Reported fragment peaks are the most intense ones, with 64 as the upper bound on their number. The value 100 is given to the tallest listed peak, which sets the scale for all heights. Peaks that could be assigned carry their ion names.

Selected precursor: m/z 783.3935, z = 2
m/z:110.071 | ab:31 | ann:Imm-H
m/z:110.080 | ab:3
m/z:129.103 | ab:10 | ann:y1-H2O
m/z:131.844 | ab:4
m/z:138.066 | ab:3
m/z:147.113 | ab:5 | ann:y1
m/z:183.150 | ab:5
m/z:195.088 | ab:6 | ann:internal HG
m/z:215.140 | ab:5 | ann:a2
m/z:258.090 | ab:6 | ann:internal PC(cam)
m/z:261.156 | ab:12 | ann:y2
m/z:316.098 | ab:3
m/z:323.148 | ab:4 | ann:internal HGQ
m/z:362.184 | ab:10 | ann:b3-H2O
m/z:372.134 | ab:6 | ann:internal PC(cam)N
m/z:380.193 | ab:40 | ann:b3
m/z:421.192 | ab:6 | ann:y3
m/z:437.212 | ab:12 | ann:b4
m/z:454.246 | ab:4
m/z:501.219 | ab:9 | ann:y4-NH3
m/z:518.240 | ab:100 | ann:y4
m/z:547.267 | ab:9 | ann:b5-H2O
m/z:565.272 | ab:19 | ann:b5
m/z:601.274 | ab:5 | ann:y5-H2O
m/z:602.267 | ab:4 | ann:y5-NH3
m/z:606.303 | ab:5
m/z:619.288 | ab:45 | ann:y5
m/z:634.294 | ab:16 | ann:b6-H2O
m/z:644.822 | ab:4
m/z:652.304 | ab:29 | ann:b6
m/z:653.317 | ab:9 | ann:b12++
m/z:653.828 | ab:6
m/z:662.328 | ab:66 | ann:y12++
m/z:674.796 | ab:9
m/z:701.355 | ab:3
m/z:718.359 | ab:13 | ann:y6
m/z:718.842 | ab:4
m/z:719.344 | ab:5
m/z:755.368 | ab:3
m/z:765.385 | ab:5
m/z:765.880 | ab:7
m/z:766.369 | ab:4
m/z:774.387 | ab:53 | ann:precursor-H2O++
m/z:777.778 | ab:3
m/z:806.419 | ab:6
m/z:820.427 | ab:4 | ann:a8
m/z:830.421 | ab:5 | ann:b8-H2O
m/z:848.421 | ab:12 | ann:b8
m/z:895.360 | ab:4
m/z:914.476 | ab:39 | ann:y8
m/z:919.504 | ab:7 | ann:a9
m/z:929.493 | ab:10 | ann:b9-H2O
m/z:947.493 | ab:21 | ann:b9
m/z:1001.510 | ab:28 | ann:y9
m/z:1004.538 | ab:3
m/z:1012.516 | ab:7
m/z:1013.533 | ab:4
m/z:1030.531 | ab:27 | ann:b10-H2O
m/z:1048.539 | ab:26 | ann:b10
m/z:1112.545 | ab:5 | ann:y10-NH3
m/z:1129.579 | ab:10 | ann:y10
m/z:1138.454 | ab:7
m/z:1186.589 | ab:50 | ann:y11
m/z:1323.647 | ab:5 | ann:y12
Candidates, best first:
1) ELHGQSPVVTPC(cam)NK (secure)
Modifications: carbamidomethylation on C12
Molecular formula: C66H108N20O22S
Share of listed intensity explained: 87%
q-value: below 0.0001
Protein match: Cleavage and polyadenylation specificity factor subunit 6 (Cpsf6, Q6NVF9)
Location: 148-161
Organism: Mus musculus

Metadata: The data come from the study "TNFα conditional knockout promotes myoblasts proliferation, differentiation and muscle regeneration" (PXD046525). Source organism: Mus musculus. Experimental condition: material: primary myoblasts; genotype: floxed control (Tnf flox); time: 2 days differentiation; extract: nuclear protein fraction. The sample was digested using trypsin. Mass spectrometer Orbitrap Exploris 480, fragmentation HCD.